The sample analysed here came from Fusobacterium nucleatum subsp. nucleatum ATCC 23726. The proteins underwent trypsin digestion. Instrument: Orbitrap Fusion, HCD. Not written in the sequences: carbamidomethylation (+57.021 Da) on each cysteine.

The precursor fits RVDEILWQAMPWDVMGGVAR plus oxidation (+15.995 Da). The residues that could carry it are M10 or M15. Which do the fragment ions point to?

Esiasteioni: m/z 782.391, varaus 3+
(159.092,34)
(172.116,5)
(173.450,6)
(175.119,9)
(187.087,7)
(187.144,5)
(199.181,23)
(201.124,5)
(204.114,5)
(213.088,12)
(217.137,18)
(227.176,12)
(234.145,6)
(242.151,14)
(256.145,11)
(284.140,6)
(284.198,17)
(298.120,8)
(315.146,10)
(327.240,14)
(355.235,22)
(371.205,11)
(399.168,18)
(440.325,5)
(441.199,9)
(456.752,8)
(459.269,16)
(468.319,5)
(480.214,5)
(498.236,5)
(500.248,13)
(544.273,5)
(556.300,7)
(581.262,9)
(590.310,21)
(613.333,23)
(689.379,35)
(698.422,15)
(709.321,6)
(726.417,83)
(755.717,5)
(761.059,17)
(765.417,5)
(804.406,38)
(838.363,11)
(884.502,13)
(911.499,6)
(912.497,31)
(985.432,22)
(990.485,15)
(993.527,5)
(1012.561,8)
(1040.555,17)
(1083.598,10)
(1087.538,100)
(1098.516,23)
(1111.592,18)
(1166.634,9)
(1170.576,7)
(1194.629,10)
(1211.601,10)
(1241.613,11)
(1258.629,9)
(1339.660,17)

Assigned site M10: RVDEILWQAM(+15.99)PWDVMGGVAR. Agreement with y7 at 689.379, y8 at 804.406 and y10 at 1087.538 is found for M10 but not for M15.

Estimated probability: 0.99
Annotated peaks:
1087.538: y10
726.417: b6
804.406: y8
689.379: y7
159.092: imm. W
912.497: b7
613.333: b5
199.181: int IL-CO
590.310: y6
399.168: int PWD
1111.592: b9
1040.555: b8
761.059: parent-CH4SO+++
459.269: y5
990.485: y9
698.422: a6
500.248: b4
884.502: a7
227.176: int IL
256.145: int PW-CO
371.205: b3
1241.613: b10-NH3
315.146: int WQ
1194.629: b10-CH4SO
1083.598: a9
1258.629: b10
175.119: y1
1012.561: a8
456.752: b7++
1170.576: y11-CH4SO
556.300: b9++
284.140: int PW
544.273: y10++
498.236: int PWDV